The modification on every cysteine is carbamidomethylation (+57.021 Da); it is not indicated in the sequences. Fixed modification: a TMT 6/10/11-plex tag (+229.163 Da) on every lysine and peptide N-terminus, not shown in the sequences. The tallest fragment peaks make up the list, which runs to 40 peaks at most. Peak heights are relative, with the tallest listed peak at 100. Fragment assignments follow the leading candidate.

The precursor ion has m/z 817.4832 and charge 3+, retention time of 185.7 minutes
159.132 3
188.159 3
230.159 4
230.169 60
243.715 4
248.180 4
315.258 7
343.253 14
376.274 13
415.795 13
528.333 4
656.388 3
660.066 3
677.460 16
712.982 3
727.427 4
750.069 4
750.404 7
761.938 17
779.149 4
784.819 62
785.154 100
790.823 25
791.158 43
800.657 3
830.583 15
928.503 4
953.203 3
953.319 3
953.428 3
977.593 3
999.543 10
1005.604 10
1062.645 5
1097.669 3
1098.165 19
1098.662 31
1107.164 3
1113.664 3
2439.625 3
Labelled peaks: y1 376.274, y3 830.583, y3^2 415.795, b1 343.253, b4 528.333, b6 656.388, b7 727.427, b10 928.503, b11 999.543, y6-98^2 677.460, y7-98^2 712.982, y16-98^2 1005.604, b14-98^2 761.938, a1 315.258, p-98^3 784.819, tag ion 230.169, p-98^3 13C 785.154
Candidate sequences:
  IGGAGAAGGSAPKS(+79.97)PKK	99%
PTMs: phosphorylation on S14
Calculated monoisotopic mass: 2449.4229 Da
Error: +2.0 ppm
Species: Chlamydomonas reinhardtii
Observed mass: 2449.428 Da

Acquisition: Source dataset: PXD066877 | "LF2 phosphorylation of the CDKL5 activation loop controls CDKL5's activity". Sample origin: Chlamydomonas reinhardtii. Conditions of this sample: method: TMT 6-plex, Q Exactive Plus. Proteins were subjected to digestion with trypsin. Fragmentation technique: HCD.